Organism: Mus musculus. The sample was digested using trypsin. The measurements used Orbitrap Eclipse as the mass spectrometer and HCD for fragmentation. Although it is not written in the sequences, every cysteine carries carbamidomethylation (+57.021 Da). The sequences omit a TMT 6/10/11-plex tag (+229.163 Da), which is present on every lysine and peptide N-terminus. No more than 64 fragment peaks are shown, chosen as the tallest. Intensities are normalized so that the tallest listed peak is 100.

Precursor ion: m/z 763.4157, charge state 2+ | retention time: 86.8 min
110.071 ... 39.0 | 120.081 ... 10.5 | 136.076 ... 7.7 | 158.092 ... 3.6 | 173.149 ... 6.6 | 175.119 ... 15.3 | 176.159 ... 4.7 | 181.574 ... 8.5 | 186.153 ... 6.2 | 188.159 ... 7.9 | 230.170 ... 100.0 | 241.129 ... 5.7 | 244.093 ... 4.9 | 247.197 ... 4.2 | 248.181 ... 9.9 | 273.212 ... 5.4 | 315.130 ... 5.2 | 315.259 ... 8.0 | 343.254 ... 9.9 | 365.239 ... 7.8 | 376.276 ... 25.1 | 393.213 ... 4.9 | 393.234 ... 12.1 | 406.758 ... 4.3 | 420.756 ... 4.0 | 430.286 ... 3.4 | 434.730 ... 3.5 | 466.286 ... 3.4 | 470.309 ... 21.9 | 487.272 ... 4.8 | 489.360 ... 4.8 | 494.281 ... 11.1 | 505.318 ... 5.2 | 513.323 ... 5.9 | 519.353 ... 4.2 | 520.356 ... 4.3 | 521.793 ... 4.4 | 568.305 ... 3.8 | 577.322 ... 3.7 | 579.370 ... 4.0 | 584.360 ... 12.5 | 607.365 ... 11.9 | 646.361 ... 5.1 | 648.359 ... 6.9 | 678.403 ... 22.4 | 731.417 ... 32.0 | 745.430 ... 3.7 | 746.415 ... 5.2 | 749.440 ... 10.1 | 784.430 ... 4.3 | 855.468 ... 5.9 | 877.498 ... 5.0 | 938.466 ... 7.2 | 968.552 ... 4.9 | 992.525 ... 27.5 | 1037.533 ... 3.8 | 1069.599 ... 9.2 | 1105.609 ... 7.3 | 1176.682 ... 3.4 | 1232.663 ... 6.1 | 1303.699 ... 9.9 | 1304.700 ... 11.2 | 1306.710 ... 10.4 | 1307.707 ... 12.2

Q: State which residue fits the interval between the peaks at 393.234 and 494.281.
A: Subtraction gives 101.047, which matches the residue mass of threonine (T) (101.048).

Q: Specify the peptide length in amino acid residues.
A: Number of residues: 11.

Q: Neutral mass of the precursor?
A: From (m/z − 1.00728) × 2 we get 1524.817 Da.

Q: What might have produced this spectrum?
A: YTLAAQDLVM[+15.9949]R
Estimated confidence: firm, 99%
Alternative assignments: none close

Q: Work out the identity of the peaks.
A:
230.170	tag ion
731.417	precursor-CH4SO^2
992.525	b7
678.403	b4
470.309	y4-CH4SO
175.119	y1
393.234	b1
607.365	b3
494.281	b2
749.440	b5
1069.599	y10-CH4SO
365.239	a1
136.076	immonium Y
1105.609	b8
855.468	y8-CH4SO
315.130	internal AQD
877.498	b6
968.552	y9-CH4SO
784.430	y7-CH4SO
579.370	a3
158.092	y1-NH3
466.286	a2